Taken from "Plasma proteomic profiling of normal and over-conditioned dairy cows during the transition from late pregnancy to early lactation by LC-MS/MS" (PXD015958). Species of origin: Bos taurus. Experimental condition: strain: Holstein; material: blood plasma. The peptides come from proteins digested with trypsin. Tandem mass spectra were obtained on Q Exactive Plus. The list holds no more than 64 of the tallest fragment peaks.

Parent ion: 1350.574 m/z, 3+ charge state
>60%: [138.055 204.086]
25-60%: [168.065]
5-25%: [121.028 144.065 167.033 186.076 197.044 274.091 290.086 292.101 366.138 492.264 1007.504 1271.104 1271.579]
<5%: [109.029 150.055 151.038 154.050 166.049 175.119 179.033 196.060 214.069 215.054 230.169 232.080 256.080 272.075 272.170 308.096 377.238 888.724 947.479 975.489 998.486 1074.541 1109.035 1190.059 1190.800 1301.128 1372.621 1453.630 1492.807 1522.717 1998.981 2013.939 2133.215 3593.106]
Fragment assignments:
m/z 175.119: y1
m/z 272.170: y2
m/z 377.238: b1
m/z 492.264: b2
m/z 975.489: b7
m/z 1522.717: b12-NH3
m/z 138.055: ox HexNAc fragment
m/z 144.065: ox HexNAc fragment
m/z 168.065: ox HexNAc-2H2O
m/z 186.076: ox HexNAc-H2O
m/z 204.086: ox HexNAc
m/z 366.138: ox HexHexNAc
m/z 1007.504: Y1++
m/z 1109.035: Y2++
m/z 1190.059: Y3++
m/z 1271.104: Y4++
m/z 230.169: tag ion
Hits:
1. (tmt)-FDPVTGEVNSTYPR, glycosylated (about 2239 Da of glycan, composition uncertain) - fairly high
Neutral mass: 4048.700 Da